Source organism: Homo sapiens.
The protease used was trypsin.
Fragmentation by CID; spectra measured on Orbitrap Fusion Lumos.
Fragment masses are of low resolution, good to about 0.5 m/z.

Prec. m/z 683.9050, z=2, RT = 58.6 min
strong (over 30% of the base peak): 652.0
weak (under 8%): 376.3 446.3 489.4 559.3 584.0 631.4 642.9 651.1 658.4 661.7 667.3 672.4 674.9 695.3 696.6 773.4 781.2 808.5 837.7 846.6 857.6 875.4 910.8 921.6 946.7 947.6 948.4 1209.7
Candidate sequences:
1. [+229.1629]-TDLITAM[+15.9949]K[+229.1629]	fairly high
Calculated monoisotopic mass: 1365.7943 Da; Error: +0.8 ppm; Backbone bonds with an ion: 5 of 7; Measured neutral mass: 1365.795 Da; Residues the ladder does not order: T1-D2, A6-M7
Peak assignments:
y1	376.3
b2	446.3
b3	559.3
b4	672.4
parent-18^2	674.9
b5	773.4
y6	921.6